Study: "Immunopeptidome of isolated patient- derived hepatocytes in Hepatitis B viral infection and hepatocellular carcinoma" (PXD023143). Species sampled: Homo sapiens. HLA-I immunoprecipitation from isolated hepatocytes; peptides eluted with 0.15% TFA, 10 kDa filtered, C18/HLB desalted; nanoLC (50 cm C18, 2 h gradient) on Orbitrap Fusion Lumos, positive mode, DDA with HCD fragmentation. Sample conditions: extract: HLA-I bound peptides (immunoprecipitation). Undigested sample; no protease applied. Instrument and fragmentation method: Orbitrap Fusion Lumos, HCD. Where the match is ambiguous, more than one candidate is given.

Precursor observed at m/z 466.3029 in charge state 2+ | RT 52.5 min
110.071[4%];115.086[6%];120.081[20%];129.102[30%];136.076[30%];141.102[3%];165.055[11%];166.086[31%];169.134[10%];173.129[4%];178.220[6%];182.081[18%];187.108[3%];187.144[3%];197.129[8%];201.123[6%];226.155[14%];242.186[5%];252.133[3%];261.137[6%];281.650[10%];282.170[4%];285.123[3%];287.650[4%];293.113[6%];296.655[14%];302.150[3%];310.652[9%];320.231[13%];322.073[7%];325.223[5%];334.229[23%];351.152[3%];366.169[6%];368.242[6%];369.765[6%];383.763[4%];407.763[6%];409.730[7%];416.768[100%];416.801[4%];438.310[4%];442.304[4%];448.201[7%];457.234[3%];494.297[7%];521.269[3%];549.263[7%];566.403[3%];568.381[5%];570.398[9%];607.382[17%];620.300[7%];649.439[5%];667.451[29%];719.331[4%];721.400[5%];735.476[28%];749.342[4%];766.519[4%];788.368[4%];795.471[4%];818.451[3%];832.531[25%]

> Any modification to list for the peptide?
None.

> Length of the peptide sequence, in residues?
It contains 8 residues.

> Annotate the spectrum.
y1+	166.086
y4+	494.297
y5+	607.382
y6+	735.476
y6++	368.242
y7+	832.531
y7++	416.768
b2+	197.129
b3+	325.223
b4+	438.310
b5+	566.403
b6+	667.451
b6++	334.229
b7+	766.519
b7++	383.763
y7-H2O++	407.763
b6-H2O+	649.439
a2+	169.134
internal TV-CO	173.129
internal TV	201.123
internal PK	226.155
internal KL	242.186
internal LKTV	442.304
internal PKLKT	568.381
Imm-F	120.081

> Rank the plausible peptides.
VPKLKTVF 0.99

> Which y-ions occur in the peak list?
y1, y4, y5, y6 and y7.

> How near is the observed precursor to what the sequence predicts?
Theoretical m/z = 466.3024, thus error = +1.1 ppm.

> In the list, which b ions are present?
b2, b3, b4, b5, b6 and b7.